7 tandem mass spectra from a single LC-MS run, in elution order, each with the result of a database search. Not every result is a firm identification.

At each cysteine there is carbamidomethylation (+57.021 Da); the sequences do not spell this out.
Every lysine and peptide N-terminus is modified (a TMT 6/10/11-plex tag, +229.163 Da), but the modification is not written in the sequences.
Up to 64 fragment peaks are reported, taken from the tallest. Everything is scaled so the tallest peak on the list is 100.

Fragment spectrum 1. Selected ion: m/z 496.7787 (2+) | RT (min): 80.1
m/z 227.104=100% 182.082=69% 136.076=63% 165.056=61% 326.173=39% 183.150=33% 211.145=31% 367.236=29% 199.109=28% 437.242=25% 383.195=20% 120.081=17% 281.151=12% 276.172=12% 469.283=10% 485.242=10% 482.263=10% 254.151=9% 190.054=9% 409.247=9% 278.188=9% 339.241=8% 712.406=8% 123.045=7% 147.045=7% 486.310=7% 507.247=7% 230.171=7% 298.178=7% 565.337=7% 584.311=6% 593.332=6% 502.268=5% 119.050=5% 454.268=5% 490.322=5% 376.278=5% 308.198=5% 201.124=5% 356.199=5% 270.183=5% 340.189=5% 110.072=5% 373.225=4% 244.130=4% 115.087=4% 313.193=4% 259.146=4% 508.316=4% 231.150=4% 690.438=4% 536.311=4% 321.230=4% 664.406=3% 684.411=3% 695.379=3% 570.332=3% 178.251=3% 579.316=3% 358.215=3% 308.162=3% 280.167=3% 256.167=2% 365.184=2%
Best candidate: no peptide assigned
Observed mass: 991.543 Da

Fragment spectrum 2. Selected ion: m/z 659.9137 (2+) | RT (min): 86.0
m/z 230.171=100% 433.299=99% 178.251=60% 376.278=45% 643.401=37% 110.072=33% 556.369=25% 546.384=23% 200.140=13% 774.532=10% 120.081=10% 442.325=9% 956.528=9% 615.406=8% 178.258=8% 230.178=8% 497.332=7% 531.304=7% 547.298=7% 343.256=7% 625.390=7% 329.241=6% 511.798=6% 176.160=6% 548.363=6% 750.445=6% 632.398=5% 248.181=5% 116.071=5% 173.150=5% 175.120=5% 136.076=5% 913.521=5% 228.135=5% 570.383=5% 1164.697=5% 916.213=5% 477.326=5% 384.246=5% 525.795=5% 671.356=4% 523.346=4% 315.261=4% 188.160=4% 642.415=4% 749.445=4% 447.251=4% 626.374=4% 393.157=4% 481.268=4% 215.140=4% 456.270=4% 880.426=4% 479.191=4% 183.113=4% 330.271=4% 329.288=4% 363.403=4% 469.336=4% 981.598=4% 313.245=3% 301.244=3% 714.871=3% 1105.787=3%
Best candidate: VLQPEFK
Confidence in the match: strong
Formula: C57[13C]8H105N11[15N]2O15; Cleavages seen: 5 of 6; From protein: Arylsulfotransferase (Dhaf_3734, B8FRJ0); Observed mass: 1317.813 Da
Marked peaks:
m/z 230.171=100%[tag ion] 433.299=99%[n/a] 178.251=60%[n/a] 376.278=45%[y1] 643.401=37%[n/a] 110.072=33%[n/a] 556.369=25%[n/a] 546.384=23%[n/a] 200.140=13%[n/a] 774.532=10%[n/a] 120.081=10%[imm F] 442.325=9%[b2] 956.528=9%[n/a] 615.406=8%[n/a] 178.258=8%[n/a] 230.178=8%[n/a] 497.332=7%[n/a] 531.304=7%[n/a] 547.298=7%[n/a] 343.256=7%[n/a] 625.390=7%[n/a] 329.241=6%[b1] 511.798=6%[n/a] 176.160=6%[n/a] 548.363=6%[n/a] 750.445=6%[n/a] 632.398=5%[n/a] 248.181=5%[n/a] 116.071=5%[n/a] 173.150=5%[n/a] 175.120=5%[n/a] 136.076=5%[n/a] 913.521=5%[n/a] 228.135=5%[n/a] 570.383=5%[b3] 1164.697=5%[n/a] 916.213=5%[n/a] 477.326=5%[n/a] 384.246=5%[n/a] 525.795=5%[n/a] 671.356=4%[n/a] 523.346=4%[y2] 315.261=4%[n/a] 188.160=4%[n/a] 642.415=4%[n/a] 749.445=4%[y4] 447.251=4%[n/a] 626.374=4%[n/a] 393.157=4%[n/a] 481.268=4%[n/a] 215.140=4%[n/a] 456.270=4%[n/a] 880.426=4%[n/a] 479.191=4%[n/a] 183.113=4%[n/a] 330.271=4%[n/a] 329.288=4%[n/a] 363.403=4%[n/a] 469.336=4%[n/a] 981.598=4%[n/a] 313.245=3%[n/a] 301.244=3%[a1] 714.871=3%[n/a] 1105.787=3%[n/a]

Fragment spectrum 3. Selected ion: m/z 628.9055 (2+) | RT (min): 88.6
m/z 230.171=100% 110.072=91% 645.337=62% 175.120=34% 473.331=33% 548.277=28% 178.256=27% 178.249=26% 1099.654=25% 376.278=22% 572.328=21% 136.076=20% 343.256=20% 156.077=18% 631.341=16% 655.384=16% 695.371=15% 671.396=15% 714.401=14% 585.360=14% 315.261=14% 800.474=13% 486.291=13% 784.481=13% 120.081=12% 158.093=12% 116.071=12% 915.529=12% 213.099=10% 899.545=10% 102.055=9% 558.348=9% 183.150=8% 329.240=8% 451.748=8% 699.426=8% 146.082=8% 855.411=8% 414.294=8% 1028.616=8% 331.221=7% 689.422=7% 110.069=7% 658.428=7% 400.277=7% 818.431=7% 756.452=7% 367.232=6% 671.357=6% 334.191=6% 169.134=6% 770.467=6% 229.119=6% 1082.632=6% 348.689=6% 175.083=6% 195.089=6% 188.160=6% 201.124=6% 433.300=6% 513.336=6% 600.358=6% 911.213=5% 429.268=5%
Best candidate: LNDVLPK
Confidence in the match: moderate
Observed mass: 1255.796 Da
Marked peaks:
m/z 230.171=100%[tag ion] 110.072=91%[n/a] 645.337=62%[n/a] 175.120=34%[n/a] 473.331=33%[y2] 548.277=28%[n/a] 178.256=27%[n/a] 178.249=26%[n/a] 1099.654=25%[n/a] 376.278=22%[y1] 572.328=21%[b3] 136.076=20%[n/a] 343.256=20%[b1] 156.077=18%[n/a] 631.341=16%[n/a] 655.384=16%[n/a] 695.371=15%[n/a] 671.396=15%[b4] 714.401=14%[n/a] 585.360=14%[n/a] 315.261=14%[a1] 800.474=13%[n/a] 486.291=13%[n/a] 784.481=13%[b5] 120.081=12%[n/a] 158.093=12%[n/a] 116.071=12%[n/a] 915.529=12%[n/a] 213.099=10%[n/a] 899.545=10%[n/a] 102.055=9%[n/a] 558.348=9%[n/a] 183.150=8%[n/a] 329.240=8%[n/a] 451.748=8%[n/a] 699.426=8%[n/a] 146.082=8%[n/a] 855.411=8%[n/a] 414.294=8%[n/a] 1028.616=8%[n/a] 331.221=7%[n/a] 689.422=7%[n/a] 110.069=7%[n/a] 658.428=7%[n/a] 400.277=7%[n/a] 818.431=7%[n/a] 756.452=7%[n/a] 367.232=6%[n/a] 671.357=6%[n/a] 334.191=6%[n/a] 169.134=6%[n/a] 770.467=6%[n/a] 229.119=6%[n/a] 1082.632=6%[n/a] 348.689=6%[n/a] 175.083=6%[n/a] 195.089=6%[n/a] 188.160=6%[n/a] 201.124=6%[n/a] 433.300=6%[n/a] 513.336=6%[n/a] 600.358=6%[n/a] 911.213=5%[n/a] 429.268=5%[n/a]

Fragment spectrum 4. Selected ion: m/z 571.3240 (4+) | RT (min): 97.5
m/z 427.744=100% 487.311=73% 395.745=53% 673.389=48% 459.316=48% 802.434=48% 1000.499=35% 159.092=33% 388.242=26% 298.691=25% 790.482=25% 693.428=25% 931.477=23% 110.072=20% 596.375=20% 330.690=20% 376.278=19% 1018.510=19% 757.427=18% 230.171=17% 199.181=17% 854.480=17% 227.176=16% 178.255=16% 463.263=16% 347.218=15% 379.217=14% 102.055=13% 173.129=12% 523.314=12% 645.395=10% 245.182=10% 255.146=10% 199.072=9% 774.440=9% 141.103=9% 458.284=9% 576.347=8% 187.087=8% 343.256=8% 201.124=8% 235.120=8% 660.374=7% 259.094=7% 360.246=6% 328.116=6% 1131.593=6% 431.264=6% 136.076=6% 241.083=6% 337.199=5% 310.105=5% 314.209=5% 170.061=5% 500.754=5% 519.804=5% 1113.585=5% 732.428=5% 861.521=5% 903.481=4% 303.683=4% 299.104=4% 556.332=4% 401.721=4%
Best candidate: GTVWEESIILAPPHM(ox)K
Confidence in the match: very strong
Formula: C99[13C]8H170N22[15N]2O28S; Cleavages seen: 14 of 15; From protein: DEAD/DEAH box helicase domain protein (Dhaf_3073, B8G035); Observed mass: 2281.267 Da
Marked peaks:
m/z 427.744=100%[y5 2+] 487.311=73%[b3] 395.745=53%[y5-CH4SO 2+] 673.389=48%[b4] 459.316=48%[a3] 802.434=48%[b5] 1000.499=35%[b7-H2O] 159.092=33%[imm W] 388.242=26%[b2] 298.691=25%[y3-CH4SO 2+] 790.482=25%[y5-CH4SO] 693.428=25%[y4-CH4SO] 931.477=23%[b6] 110.072=20%[imm H] 596.375=20%[y3-CH4SO] 330.690=20%[y3 2+] 376.278=19%[y1] 1018.510=19%[b7] 757.427=18%[y4] 230.171=17%[tag ion] 199.181=17%[internal-II-CO] 854.480=17%[y5] 227.176=16%[internal-II] 178.255=16%[n/a] 463.263=16%[y6 2+] 347.218=15%[y4-CH4SO 2+] 379.217=14%[y4 2+] 102.055=13%[imm E] 173.129=12%[internal-TV-CO] 523.314=12%[y2] 645.395=10%[a4] 245.182=10%[n/a] 255.146=10%[n/a] 199.072=9%[n/a] 774.440=9%[a5] 141.103=9%[n/a] 458.284=9%[n/a] 576.347=8%[y8 2+] 187.087=8%[n/a] 343.256=8%[n/a] 201.124=8%[internal-TV] 235.120=8%[internal-PH] 660.374=7%[y3] 259.094=7%[internal-EE] 360.246=6%[a2] 328.116=6%[n/a] 1131.593=6%[b8] 431.264=6%[y6-CH4SO 2+] 136.076=6%[n/a] 241.083=6%[internal-EE-H2O] 337.199=5%[n/a] 310.105=5%[n/a] 314.209=5%[internal-SII] 170.061=5%[n/a] 500.754=5%[n/a] 519.804=5%[y7 2+] 1113.585=5%[b8-H2O] 732.428=5%[n/a] 861.521=5%[y6-CH4SO] 903.481=4%[a6] 303.683=4%[n/a] 299.104=4%[n/a] 556.332=4%[n/a] 401.721=4%[n/a]

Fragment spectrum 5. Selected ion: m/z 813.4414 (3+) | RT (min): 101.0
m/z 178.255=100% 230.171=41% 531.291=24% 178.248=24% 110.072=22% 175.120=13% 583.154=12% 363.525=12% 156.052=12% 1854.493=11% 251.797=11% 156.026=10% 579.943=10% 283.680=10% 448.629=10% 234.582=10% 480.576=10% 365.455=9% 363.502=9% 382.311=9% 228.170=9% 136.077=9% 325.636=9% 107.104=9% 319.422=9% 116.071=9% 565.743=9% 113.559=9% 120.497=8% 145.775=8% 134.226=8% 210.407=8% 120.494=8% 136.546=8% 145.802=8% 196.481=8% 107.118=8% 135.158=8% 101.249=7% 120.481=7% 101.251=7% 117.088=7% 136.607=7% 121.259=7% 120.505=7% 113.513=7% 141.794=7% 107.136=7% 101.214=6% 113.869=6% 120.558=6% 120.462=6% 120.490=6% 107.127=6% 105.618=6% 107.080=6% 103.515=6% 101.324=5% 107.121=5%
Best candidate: no confident match
Observed mass: 2437.302 Da

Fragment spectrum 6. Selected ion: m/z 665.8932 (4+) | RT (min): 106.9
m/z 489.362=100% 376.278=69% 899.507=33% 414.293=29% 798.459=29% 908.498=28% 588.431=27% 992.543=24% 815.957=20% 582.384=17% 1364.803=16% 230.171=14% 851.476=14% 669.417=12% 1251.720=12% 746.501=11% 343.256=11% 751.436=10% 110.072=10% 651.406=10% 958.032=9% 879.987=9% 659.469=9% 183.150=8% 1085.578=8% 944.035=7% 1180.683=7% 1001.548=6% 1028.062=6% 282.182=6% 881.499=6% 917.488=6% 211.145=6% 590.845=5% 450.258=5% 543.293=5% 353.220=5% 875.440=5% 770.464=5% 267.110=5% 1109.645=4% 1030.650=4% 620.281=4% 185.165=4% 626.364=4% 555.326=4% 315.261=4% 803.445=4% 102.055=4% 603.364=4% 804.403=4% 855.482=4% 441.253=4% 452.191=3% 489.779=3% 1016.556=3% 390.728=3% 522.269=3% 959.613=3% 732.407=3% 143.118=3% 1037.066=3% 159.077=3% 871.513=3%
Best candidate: LAPASETPLAALHEAGGVSAVLK
Confidence in the match: very strong
Formula: C114[13C]8H204N28[15N]2O35; Cleavages seen: 20 of 22; From protein: Dihydroxy-acid dehydratase (ilvD, B8FU95); Observed mass: 2659.544 Da
Marked peaks:
m/z 489.362=100%[y2] 376.278=69%[y1] 899.507=33%[b7] 414.293=29%[b2] 798.459=29%[b6] 908.498=28%[b17 2+] 588.431=27%[y3] 992.543=24%[b19-H2O 2+] 815.957=20%[b14 2+] 582.384=17%[b4] 1364.803=16%[b12] 230.171=14%[tag ion] 851.476=14%[b15 2+] 669.417=12%[b5] 1251.720=12%[b11] 746.501=11%[y5] 343.256=11%[b1] 751.436=10%[b13 2+] 110.072=10%[imm H] 651.406=10%[b5-H2O] 958.032=9%[b18 2+] 879.987=9%[b16 2+] 659.469=9%[y4] 183.150=8%[internal-PL-CO] 1085.578=8%[n/a] 944.035=7%[n/a] 1180.683=7%[b10] 1001.548=6%[b19 2+] 1028.062=6%[b20-H2O 2+] 282.182=6%[internal-PLA] 881.499=6%[b7-H2O] 917.488=6%[n/a] 211.145=6%[internal-PL] 590.845=5%[n/a] 450.258=5%[n/a] 543.293=5%[n/a] 353.220=5%[internal-PLAA] 875.440=5%[n/a] 770.464=5%[a6] 267.110=5%[internal-HE] 1109.645=4%[b9] 1030.650=4%[y9] 620.281=4%[n/a] 185.165=4%[n/a] 626.364=4%[n/a] 555.326=4%[n/a] 315.261=4%[a1] 803.445=4%[n/a] 102.055=4%[imm E] 603.364=4%[internal-PLAALH] 804.403=4%[n/a] 855.482=4%[n/a] 441.253=4%[n/a] 452.191=3%[n/a] 489.779=3%[n/a] 1016.556=3%[n/a] 390.728=3%[n/a] 522.269=3%[n/a] 959.613=3%[y8] 732.407=3%[n/a] 143.118=3%[n/a] 1037.066=3%[b20 2+] 159.077=3%[internal-AS] 871.513=3%[a7]

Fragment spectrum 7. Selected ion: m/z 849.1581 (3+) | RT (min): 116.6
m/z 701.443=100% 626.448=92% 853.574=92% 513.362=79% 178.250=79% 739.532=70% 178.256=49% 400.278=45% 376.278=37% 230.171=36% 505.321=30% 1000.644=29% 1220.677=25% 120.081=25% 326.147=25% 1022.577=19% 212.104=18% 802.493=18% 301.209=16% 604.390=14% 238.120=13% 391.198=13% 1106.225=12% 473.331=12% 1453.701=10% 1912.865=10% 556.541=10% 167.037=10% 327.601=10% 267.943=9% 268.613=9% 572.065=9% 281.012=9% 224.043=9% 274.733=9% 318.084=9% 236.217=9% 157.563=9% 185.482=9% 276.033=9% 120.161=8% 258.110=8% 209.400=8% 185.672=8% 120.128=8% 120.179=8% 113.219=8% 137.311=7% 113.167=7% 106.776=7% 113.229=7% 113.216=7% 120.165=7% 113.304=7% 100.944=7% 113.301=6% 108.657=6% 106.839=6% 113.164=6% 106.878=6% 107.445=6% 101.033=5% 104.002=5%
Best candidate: AVLLLNFPNNPTGYTPVEK
Confidence in the match: very strong
Formula: C113[13C]8H191N25[15N]2O32; Cleavages seen: 14 of 18; From protein: Aminotransferase class I and II (Dhaf_2948, B8FYP8); Observed mass: 2544.452 Da
Marked peaks:
m/z 701.443=100%[y4] 626.448=92%[b4] 853.574=92%[b6] 513.362=79%[b3] 178.250=79%[n/a] 739.532=70%[b5] 178.256=49%[n/a] 400.278=45%[b2] 376.278=37%[y1] 230.171=36%[tag ion] 505.321=30%[y2] 1000.644=29%[b7] 1220.677=25%[y9] 120.081=25%[imm F] 326.147=25%[internal-PNN] 1022.577=19%[y7] 212.104=18%[internal-PN] 802.493=18%[y5] 301.209=16%[b1] 604.390=14%[y3] 238.120=13%[n/a] 391.198=13%[n/a] 1106.225=12%[n/a] 473.331=12%[n/a] 1453.701=10%[n/a] 1912.865=10%[n/a] 556.541=10%[n/a] 167.037=10%[n/a] 327.601=10%[n/a] 267.943=9%[n/a] 268.613=9%[n/a] 572.065=9%[n/a] 281.012=9%[n/a] 224.043=9%[n/a] 274.733=9%[n/a] 318.084=9%[n/a] 236.217=9%[n/a] 157.563=9%[n/a] 185.482=9%[n/a] 276.033=9%[n/a] 120.161=8%[n/a] 258.110=8%[n/a] 209.400=8%[n/a] 185.672=8%[n/a] 120.128=8%[n/a] 120.179=8%[n/a] 113.219=8%[n/a] 137.311=7%[n/a] 113.167=7%[n/a] 106.776=7%[n/a] 113.229=7%[n/a] 113.216=7%[n/a] 120.165=7%[n/a] 113.304=7%[n/a] 100.944=7%[n/a] 113.301=6%[n/a] 108.657=6%[n/a] 106.839=6%[n/a] 113.164=6%[n/a] 106.878=6%[n/a] 107.445=6%[n/a] 101.033=5%[n/a] 104.002=5%[n/a]

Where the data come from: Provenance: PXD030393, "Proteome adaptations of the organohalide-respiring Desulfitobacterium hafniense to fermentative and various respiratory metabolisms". Taxon: Desulfitobacterium hafniense DCB-2. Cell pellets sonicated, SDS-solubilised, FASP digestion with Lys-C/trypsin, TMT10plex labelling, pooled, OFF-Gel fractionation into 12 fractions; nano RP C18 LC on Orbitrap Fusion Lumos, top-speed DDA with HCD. The digest was prepared with trypsin. Peptides were fragmented with HCD and the spectra were recorded on Orbitrap Fusion Lumos.